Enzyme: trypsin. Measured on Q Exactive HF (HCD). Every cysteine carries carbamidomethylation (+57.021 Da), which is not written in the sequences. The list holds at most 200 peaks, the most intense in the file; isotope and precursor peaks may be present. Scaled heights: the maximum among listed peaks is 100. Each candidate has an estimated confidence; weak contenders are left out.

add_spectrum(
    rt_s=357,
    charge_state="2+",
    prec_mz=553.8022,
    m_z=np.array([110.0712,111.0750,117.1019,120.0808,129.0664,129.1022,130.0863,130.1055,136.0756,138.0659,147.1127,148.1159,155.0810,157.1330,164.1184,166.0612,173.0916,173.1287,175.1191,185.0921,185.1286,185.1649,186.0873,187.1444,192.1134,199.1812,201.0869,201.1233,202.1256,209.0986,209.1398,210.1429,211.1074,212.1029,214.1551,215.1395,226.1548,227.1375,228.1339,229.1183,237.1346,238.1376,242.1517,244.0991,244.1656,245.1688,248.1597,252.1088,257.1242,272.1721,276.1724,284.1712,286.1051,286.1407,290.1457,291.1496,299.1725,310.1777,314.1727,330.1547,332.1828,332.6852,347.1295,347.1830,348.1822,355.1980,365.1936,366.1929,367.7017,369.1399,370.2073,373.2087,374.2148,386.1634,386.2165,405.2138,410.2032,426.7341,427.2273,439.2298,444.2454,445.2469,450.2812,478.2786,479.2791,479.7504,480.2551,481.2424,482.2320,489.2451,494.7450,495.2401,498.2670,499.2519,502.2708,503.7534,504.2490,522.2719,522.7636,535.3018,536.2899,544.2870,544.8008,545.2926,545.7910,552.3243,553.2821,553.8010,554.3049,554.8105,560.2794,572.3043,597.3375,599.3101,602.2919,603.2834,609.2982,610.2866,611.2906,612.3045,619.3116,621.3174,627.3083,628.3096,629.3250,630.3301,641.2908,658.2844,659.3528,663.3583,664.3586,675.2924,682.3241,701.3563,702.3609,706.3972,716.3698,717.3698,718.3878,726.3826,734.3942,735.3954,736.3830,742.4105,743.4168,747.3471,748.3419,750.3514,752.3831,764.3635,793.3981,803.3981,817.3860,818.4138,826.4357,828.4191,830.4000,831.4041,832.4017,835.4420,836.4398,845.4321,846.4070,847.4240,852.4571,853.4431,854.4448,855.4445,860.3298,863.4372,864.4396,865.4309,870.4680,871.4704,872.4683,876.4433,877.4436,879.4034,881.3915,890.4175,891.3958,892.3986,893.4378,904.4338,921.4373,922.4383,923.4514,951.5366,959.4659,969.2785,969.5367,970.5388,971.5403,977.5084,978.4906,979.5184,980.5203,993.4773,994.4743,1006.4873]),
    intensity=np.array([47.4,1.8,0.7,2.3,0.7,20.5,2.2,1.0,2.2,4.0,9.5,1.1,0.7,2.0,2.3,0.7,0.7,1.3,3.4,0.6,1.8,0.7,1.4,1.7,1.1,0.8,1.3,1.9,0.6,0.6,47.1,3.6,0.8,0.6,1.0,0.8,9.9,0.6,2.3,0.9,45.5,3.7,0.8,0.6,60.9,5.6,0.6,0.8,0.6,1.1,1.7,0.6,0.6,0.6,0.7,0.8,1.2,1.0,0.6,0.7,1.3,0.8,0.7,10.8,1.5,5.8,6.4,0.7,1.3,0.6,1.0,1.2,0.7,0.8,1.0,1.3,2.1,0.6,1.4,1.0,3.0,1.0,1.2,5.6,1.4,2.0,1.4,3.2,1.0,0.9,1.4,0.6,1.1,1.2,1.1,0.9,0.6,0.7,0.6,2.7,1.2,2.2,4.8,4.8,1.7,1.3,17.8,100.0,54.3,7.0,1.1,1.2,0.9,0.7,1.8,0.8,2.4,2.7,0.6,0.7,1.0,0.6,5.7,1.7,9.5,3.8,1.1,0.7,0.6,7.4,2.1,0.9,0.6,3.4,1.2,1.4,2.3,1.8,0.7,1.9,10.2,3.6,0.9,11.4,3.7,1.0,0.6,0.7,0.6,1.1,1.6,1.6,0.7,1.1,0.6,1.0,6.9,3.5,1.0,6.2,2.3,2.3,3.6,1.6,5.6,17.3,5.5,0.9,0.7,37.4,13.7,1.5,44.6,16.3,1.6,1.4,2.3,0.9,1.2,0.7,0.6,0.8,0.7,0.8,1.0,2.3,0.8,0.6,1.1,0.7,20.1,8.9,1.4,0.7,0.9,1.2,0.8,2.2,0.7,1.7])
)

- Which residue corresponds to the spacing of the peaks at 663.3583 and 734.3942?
  Difference 71.0359, in line with alanine (A) (residue mass 71.0371).

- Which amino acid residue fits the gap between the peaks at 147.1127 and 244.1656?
  Observed 97.0529, residue mass 97.0528, matched to proline (P).

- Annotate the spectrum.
  147.1127 (y1 +K) | 244.1656 (y2 +P) | 373.2087 (y3 +E) | 444.2454 (y4 +A) | 572.3043 (y5 +Q) | 629.3250 (y6 +G) | 742.4105 (y7 +L) | 870.4680 (y8 +Q) | 969.5367 (y9 +V) | 237.1346 (b2 +HV) | 365.1936 (b3 +Q) | 478.2786 (b4 +L) | 535.3018 (b5 +G) | 663.3583 (b6 +Q) | 332.1828 (b6^2+) | 734.3942 (b7 +A) | 367.7017 (b7^2+) | 863.4372 (b8 +E) | 129.1022 (y1-H2O) | 130.0863 (y1-NH3) | 226.1548 (y2-H2O) | 227.1375 (y2-NH3) | 355.1980 (y3-H2O) | 612.3045 (y6-NH3) | 852.4571 (y8-H2O) | 853.4431 (y8-NH3) | 426.7341 (y8-H2O^2+) | 427.2273 (y8-NH3^2+) | 347.1830 (b3-H2O) | 845.4321 (b8-H2O) | 846.4070 (b8-NH3) | 209.1398 (a2) | 450.2812 (a4) | 706.3972 (a7) | 835.4420 (a8) | 544.8008 (parent-H2O^2+) | 545.2926 (parent-NH3^2+) | 553.8010 (parent^2+) | 173.0916 (internal AE-CO) | 186.0873 (internal GQ) | 201.0869 (internal AE) | 214.1551 (internal QL-CO) | 228.1339 (internal VQ) | 242.1517 (internal QL) | 257.1242 (internal GQA) | 299.1725 (internal QLG) | 370.2073 (internal LGQA) | 110.0712 (imm(H)) | 111.0750 (imm(H) 13C) | 130.1055 (y1-H2O 13C) | 148.1159 (y1 13C) | 210.1429 (a2 13C) | 238.1376 (b2 13C) | 245.1688 (y2 13C) | 332.6852 (b6^2+ 13C) | 445.2469 (y4 13C) | 479.2791 (b4 13C) | 545.7910 (parent-NH3^2+ 13C) | 554.3049 (parent^2+ 13C) | 554.8105 (parent^2+ 13C2) | 630.3301 (y6 13C) | 664.3586 (b6 13C) | 735.3954 (b7 13C) | 743.4168 (y7 13C) | 836.4398 (a8 13C) | 854.4448 (y8-NH3 13C) | 855.4445 (y8-NH3 13C2) | 864.4396 (b8 13C) | 871.4704 (y8 13C) | 872.4683 (y8 13C2) | 970.5388 (y9 13C) | 971.5403 (y9 13C2)

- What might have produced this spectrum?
  - HVQLGQAEPK [high, 99%]
Likely interfering peptide: FKEVSEPNR (2+, m/z 553.29): 175.1191 (y1) | 276.1724 (b2) | 386.2165 (y3) | 405.2138 (b3) | 602.2919 (y5) | 701.3563 (y6) | 830.4000 (y7)